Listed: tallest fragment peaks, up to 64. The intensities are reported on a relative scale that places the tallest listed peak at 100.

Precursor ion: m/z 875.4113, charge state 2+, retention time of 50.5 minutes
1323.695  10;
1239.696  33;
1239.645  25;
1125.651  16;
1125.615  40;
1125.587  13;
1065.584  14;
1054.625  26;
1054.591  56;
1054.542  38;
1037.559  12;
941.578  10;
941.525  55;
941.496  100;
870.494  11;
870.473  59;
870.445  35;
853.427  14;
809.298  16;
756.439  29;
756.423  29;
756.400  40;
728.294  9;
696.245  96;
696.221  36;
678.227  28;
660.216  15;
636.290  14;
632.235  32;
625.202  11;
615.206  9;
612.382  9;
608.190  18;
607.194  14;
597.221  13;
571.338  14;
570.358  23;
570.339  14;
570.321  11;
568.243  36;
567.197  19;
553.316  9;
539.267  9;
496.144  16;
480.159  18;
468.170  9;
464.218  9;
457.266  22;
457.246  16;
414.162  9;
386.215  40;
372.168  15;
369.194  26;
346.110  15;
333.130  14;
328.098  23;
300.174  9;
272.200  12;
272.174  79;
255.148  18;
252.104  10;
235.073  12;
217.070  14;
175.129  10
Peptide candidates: {"[Acetyl]-SSM[Oxidation]M[Oxidation]NALANWLANPR": "99%"}
Elemental formula: C73H116N22O24S2 | Mass error: +6.1 ppm | Bonds covered: 10 of 14 | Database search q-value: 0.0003 | Neutral mass: 1748.808 Da | Order taken from the database: S1-M4, P14-R15
Peaks accounted for: internal SM[Oxidation] (235.07); y2-NH3 (255.15); y2 (272.17); internal WL (300.17); b3-H2O (346.11); y3-NH3 (369.19); internal ANW (372.17); y3 (386.22); y4 (457.25); internal M[Oxidation]M[Oxidation]NA (480.16); y5-NH3 (553.32); y5 (570.34); b5-H2O (607.19); b5-NH3 (608.19); b5 (625.20); b6-CH4SO (632.24); b6-H2O (678.23); b6 (696.22); y6 (756.42); b7 (809.30); y7-NH3 (853.43); y7 (870.45); y8 (941.50); y9-NH3 (1037.56); y9 (1054.59); y10 (1125.62); y11 (1239.65)

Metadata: The study covers Arabidopsis thaliana and Zea mays. Cleavage enzyme: trypsin. Spectrometer: TripleTOF 5600.